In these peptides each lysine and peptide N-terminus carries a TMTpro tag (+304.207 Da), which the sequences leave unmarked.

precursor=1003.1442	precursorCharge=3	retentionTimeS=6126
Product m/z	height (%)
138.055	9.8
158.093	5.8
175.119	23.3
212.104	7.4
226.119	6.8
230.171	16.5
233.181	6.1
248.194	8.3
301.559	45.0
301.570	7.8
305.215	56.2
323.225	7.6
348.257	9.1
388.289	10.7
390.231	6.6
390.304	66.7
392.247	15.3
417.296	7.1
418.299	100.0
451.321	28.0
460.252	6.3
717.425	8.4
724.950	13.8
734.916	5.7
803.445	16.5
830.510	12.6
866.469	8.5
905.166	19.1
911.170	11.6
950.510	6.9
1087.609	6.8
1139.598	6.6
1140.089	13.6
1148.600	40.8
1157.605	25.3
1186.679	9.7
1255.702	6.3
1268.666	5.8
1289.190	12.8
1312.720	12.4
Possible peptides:
1. IPNANVS[+79.9663]GS[+79.9663]HRGS[+79.9663]VQELSTIQIR: possible
Observed mass: 3006.411 Da
Peak identities:
ion	m/z
y1-NH3	158.093
y1	175.119
intact tag	305.215
a1	390.304
b1	418.299
y6	717.425
y13-H3PO4++	734.916
y14-H3PO4++	803.445
y7	830.510
y9	1087.609
y10	1186.679
y11-H3PO4	1255.702
y12-H3PO4	1312.720

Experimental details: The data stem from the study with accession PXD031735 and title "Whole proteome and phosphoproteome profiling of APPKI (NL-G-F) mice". Sample from Mus musculus. The sample: material: brain. Digestion protease: trypsin. Instrument: Q Exactive HF; fragmentation: HCD.